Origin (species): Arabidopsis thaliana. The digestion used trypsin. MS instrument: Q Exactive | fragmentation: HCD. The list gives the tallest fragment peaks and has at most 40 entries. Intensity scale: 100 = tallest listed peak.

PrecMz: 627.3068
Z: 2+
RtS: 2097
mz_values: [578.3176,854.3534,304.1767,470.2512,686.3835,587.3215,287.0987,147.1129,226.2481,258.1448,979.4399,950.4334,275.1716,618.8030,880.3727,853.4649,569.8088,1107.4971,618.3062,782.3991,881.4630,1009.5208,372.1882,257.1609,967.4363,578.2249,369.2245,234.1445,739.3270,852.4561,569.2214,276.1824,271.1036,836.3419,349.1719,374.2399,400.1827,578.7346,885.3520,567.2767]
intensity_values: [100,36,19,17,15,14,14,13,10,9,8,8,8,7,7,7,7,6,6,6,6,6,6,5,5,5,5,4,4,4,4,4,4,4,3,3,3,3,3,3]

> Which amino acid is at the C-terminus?
That is lysine (K).

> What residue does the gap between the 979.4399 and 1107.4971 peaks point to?
The difference is 128.0572, which corresponds to glutamine (Q), residue mass 128.0586.

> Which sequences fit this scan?
RFPS[Phospho]PTNVQK [0.99]

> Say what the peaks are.
578.32 parent-H3PO4^2+ | 304.18 b2 | 470.25 b4-H3PO4 | 686.38 y6 | 147.11 y1 | 258.14 y2-NH3 | 979.44 b8 | 950.43 y8 | 275.17 y2 | 618.80 parent-H2O^2+ 13C | 880.37 b7 | 1107.50 b9 | 618.31 parent-H2O^2+ | 782.40 b7-H3PO4 | 881.46 b8-H3PO4 | 1009.52 b9-H3PO4 | 257.16 y2-H2O | 852.46 y8-H3PO4 | 276.18 a2 | 374.24 y3

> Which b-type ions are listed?
b2, b7, b8 and b9.

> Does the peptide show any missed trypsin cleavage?
Cleavage was missed after R1, for a total of 1.

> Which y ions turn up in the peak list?
y1, y2, y3, y6 and y8.